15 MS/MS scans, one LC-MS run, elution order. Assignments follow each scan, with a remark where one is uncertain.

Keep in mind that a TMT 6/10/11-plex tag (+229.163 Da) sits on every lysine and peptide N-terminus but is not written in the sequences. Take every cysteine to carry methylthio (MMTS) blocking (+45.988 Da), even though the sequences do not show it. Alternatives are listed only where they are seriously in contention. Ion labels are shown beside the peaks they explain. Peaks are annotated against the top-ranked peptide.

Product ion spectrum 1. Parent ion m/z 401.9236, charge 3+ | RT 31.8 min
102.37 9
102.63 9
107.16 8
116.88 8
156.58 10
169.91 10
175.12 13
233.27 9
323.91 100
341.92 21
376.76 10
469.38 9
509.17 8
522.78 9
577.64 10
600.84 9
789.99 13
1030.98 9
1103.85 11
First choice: no confident match

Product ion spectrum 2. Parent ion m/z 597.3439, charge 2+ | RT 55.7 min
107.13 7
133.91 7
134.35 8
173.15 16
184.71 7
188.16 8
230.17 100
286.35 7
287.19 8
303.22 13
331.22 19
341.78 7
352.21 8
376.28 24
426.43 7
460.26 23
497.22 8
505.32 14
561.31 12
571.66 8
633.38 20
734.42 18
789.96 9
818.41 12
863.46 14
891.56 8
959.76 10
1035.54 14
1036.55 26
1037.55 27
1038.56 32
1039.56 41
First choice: none found

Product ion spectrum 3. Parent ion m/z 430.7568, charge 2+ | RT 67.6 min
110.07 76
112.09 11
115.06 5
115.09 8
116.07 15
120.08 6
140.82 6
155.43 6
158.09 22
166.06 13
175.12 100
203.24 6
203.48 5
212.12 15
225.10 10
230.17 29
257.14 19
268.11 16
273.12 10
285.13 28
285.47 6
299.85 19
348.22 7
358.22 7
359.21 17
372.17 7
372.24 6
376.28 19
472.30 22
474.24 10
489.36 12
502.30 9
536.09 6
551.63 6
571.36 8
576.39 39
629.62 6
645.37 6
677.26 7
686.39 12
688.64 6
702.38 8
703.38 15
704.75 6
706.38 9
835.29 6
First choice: unidentified

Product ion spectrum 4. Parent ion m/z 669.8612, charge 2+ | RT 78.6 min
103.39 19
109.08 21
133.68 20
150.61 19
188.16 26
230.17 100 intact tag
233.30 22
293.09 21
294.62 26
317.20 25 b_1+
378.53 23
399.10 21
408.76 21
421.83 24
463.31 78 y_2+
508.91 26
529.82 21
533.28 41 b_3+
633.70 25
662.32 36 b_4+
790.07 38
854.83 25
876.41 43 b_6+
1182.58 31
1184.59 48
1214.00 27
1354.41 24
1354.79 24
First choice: STDEVDSK [favoured, 65%]; none of these [outside chance, 35%]

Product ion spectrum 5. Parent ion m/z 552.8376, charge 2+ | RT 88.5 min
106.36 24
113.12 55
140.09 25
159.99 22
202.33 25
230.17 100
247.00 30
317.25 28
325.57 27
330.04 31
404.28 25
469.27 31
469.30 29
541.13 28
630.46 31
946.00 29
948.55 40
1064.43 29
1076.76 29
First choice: not identified

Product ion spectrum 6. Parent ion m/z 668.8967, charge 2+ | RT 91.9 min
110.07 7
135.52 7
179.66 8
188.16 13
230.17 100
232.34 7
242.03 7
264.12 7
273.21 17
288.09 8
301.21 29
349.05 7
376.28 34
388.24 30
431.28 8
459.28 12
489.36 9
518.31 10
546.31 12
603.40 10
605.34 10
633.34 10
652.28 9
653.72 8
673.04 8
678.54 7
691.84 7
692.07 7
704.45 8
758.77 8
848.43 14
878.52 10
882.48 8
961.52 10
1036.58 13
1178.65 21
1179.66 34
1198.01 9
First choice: unassigned

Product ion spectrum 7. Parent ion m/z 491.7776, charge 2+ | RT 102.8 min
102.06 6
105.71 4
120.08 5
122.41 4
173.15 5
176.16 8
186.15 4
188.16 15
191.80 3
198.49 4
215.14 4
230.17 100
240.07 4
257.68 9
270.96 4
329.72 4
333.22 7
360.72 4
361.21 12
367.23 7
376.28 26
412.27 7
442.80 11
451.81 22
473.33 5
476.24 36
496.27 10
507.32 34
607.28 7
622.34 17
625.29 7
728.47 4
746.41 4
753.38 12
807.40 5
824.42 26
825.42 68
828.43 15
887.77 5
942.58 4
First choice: unassigned

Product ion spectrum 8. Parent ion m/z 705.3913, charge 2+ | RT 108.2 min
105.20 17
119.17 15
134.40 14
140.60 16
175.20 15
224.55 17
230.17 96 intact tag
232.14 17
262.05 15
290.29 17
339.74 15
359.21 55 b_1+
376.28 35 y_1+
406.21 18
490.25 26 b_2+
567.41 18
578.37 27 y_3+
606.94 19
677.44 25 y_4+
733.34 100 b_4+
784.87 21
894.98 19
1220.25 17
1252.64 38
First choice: EMQDVTTK [probable, 85%]; none of these [outside chance, 15%]
Protein match: Titin (A0A5F9CAU8)

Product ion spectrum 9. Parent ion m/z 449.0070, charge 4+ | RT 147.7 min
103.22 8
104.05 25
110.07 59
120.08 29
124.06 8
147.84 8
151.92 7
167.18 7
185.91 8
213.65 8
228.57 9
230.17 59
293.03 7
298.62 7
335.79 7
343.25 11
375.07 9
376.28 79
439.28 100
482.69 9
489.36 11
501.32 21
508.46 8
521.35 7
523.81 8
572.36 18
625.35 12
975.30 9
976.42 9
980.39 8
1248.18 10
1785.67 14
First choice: no confident match

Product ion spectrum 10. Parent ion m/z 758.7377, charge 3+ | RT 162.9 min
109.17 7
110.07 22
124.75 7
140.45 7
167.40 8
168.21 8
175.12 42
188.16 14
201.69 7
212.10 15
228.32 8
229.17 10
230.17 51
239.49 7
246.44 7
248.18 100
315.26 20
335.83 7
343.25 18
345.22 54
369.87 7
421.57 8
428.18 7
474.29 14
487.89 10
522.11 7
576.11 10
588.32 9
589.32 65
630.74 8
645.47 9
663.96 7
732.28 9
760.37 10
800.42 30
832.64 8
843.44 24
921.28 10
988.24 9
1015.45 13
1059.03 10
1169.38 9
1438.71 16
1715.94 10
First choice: unidentified

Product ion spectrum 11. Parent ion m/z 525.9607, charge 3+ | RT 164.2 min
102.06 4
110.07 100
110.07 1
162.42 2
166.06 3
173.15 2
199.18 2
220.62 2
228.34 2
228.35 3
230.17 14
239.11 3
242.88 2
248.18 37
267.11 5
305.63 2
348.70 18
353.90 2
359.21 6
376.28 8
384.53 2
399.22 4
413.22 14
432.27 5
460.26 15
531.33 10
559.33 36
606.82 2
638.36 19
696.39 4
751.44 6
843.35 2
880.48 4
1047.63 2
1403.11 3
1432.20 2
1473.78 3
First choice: unassigned

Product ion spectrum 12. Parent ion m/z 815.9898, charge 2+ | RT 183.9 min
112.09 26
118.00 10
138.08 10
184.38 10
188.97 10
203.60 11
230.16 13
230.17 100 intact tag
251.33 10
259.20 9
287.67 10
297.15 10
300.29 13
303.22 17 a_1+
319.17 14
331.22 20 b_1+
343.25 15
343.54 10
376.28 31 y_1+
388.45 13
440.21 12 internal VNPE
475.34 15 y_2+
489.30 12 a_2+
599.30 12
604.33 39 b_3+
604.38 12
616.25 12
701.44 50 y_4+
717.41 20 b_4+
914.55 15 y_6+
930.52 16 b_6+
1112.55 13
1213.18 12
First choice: TWSIVNPEVK [probable, 85%]; none of these [outside chance, 15%]
Protein match: Titin (Q28733)

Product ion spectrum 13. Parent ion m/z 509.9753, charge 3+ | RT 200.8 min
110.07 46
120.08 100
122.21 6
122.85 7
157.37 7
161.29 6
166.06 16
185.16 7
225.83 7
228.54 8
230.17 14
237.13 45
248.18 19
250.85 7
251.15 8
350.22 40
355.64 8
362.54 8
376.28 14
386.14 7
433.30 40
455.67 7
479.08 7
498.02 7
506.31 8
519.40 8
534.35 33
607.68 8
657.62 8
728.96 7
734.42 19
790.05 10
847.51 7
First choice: unidentified

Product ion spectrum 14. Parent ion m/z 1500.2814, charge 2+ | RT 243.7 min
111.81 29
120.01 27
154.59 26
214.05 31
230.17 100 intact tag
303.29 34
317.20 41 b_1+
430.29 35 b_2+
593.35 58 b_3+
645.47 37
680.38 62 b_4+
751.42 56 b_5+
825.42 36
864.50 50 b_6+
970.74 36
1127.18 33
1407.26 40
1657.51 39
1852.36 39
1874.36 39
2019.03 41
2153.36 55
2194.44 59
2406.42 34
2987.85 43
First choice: SLYSAISLSNNPVNYWEIQPATFR [probable, 90%]
Protein match: Asporin (ASPN, G1U4P8)

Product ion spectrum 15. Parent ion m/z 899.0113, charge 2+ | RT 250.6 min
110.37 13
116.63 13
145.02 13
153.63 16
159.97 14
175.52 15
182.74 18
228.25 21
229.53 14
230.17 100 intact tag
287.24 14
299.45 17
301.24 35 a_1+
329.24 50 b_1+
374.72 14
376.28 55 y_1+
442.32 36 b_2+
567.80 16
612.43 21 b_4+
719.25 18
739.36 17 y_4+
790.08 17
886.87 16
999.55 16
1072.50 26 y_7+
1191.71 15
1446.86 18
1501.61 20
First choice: VIIGLAFDCVDK [favoured, 80%]; none of these [outside chance, 20%]

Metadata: The specimen is from Oryctolagus cuniculus. Peptides were generated by digestion with trypsin. Run on Q Exactive, fragmented with HCD.